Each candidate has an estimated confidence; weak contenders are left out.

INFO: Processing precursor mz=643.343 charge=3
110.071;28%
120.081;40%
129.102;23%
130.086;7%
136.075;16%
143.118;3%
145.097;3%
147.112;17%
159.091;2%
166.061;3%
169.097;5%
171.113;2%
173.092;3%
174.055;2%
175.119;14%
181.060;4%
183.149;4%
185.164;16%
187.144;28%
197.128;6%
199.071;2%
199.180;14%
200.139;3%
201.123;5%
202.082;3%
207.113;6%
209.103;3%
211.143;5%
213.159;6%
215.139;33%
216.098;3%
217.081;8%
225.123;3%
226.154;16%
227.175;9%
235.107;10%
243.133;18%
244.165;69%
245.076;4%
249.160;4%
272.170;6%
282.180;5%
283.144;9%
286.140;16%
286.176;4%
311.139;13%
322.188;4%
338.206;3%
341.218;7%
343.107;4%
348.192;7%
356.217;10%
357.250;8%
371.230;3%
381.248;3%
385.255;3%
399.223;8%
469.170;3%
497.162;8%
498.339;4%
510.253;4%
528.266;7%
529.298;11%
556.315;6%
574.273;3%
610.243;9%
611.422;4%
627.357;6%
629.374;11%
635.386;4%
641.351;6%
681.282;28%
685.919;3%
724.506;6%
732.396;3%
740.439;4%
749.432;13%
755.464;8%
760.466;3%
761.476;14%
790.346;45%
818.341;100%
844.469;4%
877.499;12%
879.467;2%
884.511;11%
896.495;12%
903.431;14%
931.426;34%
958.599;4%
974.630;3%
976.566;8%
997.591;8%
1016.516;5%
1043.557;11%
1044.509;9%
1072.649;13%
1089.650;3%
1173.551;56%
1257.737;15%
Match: DEDHLAHIIELLGDIPK, probability 0.99
Modified residues: none | Elemental formula: C86H138N22O28 | Share of listed intensity explained: 52% | Precursor neutral mass: 1927.007 Da | Residues the ladder does not order: D1-E2, D3-H4, G13-D14
Annotated peaks:
ion	m/z
imm(H)	110.071
y1-18	129.102
y1-17	130.086
y1	147.112
a2	217.081
y2-18	226.154
y2	244.165
b2	245.076
int LGD	286.140
int HLA	322.188
int IIE-18	338.206
int IIE	356.217
y3	357.250
int LLGD	399.223
a4	469.170
b4	497.162
y5	529.298
b5	610.243
b6	681.282
y7	755.464
a7	790.346
b7	818.341
y8	884.511
a8	903.431
b8	931.426
y9	997.591
a9	1016.516
b9	1044.509
b10	1173.551

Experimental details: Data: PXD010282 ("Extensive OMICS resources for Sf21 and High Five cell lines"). Organisms in this study: Spodoptera frugiperda and Trichoplusia ni. Conditions of this sample: strain: Sf21; material: cells; extract: tryptic peptides, high pH reversed-phase prefractionated; method: MaxQuant Andromeda peak list, HCD FTMS. Proteins were proteolysed with trypsin. The peak lists were processed by MaxQuant, which moves fragments of known charge to their 1+ m/z.